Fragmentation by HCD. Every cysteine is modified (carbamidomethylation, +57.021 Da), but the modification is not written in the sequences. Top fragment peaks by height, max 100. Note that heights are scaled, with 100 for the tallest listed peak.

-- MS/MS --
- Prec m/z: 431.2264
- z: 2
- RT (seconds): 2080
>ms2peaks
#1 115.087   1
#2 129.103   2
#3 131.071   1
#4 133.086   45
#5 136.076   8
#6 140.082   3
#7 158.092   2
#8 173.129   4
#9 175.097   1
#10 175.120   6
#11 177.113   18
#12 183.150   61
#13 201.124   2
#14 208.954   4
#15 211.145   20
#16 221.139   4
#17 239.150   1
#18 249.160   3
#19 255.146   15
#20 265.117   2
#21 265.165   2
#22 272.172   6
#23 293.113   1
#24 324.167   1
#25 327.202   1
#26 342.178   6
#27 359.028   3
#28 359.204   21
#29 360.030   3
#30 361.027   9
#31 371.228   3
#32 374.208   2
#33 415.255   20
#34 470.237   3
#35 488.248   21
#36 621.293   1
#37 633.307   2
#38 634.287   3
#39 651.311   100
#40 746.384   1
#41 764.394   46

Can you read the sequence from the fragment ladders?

The precursor ion (m/z 431.2264, charge 2+) has a neutral mass of 860.438 Da.

y ladder as read from the C-terminus, with water plus a proton (19.018) as the base:
y1 175.120: +156.102 = R
y2 272.172: +97.052 = P
y3 359.204: +87.032 = S
y4 488.248: +129.044 = E
y5 651.311: +163.063 = Y
y6 764.394: +113.083 = L/I
Taking the last y ion from MH+ leaves 97.05 = P

Starting from a proton (1.007), the b series reads from the N-terminus:
b2 211.145: +210.138 = tentatively L/I + P, order unknown
b3 374.208: +163.063 = Y

matched_peptide = PLYESPR; calculated_mass = 860.439 Da. The steps do not tell L from I, so the letters chosen there are not shown by the ladders.

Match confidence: near certain
Ions assigned:
136.076 → Y immonium
158.092 → y1-NH3
175.120 → y1
183.150 → a2
211.145 → b2
255.146 → y2-NH3
265.117 → int. YE-CO
272.172 → y2
293.113 → int. YE
342.178 → y3-NH3
359.204 → y3
374.208 → b3
470.237 → y4-H2O
488.248 → y4
633.307 → y5-H2O
634.287 → y5-NH3
651.311 → y5
746.384 → y6-H2O
764.394 → y6